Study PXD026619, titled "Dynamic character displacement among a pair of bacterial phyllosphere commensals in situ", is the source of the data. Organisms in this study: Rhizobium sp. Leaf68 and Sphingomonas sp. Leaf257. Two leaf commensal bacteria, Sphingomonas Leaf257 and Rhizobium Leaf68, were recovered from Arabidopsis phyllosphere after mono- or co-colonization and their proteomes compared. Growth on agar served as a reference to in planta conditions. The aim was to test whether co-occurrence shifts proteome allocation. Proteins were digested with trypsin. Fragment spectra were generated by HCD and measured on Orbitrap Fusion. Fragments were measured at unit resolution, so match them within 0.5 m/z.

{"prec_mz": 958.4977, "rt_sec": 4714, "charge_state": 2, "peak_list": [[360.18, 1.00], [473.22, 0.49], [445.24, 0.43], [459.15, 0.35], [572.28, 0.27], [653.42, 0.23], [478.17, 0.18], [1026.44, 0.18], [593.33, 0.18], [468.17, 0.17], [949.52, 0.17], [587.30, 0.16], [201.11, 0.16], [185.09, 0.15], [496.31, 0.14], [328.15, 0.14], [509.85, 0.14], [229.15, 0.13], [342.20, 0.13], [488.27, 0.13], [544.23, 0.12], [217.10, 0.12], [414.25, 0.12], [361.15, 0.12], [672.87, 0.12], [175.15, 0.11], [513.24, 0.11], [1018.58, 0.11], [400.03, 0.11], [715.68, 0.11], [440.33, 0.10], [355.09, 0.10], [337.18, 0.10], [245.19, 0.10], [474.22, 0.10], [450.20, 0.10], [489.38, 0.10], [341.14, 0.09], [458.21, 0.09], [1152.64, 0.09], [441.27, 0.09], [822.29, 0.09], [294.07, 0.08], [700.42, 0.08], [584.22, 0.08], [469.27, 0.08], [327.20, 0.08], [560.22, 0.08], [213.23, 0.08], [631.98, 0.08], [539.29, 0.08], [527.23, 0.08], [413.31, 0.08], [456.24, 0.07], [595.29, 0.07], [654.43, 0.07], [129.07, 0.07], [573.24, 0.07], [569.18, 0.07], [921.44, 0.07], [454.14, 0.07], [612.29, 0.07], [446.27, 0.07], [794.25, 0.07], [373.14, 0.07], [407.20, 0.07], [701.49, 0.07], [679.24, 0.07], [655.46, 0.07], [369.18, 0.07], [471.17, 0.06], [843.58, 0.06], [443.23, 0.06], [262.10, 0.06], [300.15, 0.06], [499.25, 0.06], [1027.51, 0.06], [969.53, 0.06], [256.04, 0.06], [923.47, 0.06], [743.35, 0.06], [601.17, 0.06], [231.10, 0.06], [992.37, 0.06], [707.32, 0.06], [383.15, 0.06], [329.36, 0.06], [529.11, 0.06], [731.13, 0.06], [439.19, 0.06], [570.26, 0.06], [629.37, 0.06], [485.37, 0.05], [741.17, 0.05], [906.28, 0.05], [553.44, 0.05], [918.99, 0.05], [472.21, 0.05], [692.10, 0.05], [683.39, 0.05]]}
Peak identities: [(129.07, "y1-H2O"), (217.10, "a2"), (245.19, "b2"), (294.07, "y2"), (342.20, "b3-H2O"), (360.18, "b3"), (361.15, "b3+i"), (407.20, "y3"), (445.24, "a4"), (473.22, "b4"), (474.22, "b4+i"), (478.17, "y4"), (509.85, "y9²⁺"), (544.23, "a5"), (572.28, "b5"), (573.24, "b5+i"), (593.33, "y5"), (672.87, "y12²⁺"), (683.39, "b6-NH3"), (700.42, "b6"), (921.44, "y8"), (949.52, "p-H2O²⁺"), (1018.58, "y9")]
Interpretation: MLDIVQPTPQTVDALM(ox)K (firm, 99%)
Theoretical neutral mass: 1914.9795 Da
Matched intensity: 39%
Measured neutral mass: 1914.981 Da